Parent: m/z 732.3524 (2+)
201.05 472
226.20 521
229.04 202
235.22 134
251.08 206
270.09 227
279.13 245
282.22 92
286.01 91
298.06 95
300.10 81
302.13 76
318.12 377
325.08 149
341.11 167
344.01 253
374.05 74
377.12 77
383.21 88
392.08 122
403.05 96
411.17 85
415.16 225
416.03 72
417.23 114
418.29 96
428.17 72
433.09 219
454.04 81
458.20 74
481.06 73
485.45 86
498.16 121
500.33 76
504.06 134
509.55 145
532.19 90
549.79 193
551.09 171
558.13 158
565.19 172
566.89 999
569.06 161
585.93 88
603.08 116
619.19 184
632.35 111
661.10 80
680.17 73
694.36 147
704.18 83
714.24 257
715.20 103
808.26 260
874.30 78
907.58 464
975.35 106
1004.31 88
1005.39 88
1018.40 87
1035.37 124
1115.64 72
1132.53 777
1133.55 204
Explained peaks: 201.05 b2 | 411.17 b4-H2O | 565.19 y4 | 566.89 y9^2 | 632.35 y10^2 | 694.36 y5 | 808.26 y6 | 907.58 y7 | 1018.40 y8-NH3 or a9 | 1035.37 y8 | 1115.64 y9-NH3 | 1132.53 y9 | 1133.55 y9 isotope
Candidate: EAMPQVNEFRDK
Probability correct: 99%
Molecular formula: C62H98N18O21S | Precursor mass error: +1.9 ppm | Intensity explained: 36% | Backbone bonds with an ion: 7 of 11 | From protein: Thiol-disulfide oxidoreductase YkuV (ykuV, O31699) | Species: Bacillus subtilis | Neutral mass: 1462.690 Da

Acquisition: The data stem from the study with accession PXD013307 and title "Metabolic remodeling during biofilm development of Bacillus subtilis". Species sampled: Bacillus subtilis subsp. subtilis NCIB 3610 = ATCC 6051 = DSM 10. The sample: strain: NCIB 3610; material: pellicle biofilm cells; time: 28 h. The enzyme used for digestion was trypsin. Fragmentation was carried out by HCD. MS2 resolution: low (0.5 m/z tolerance).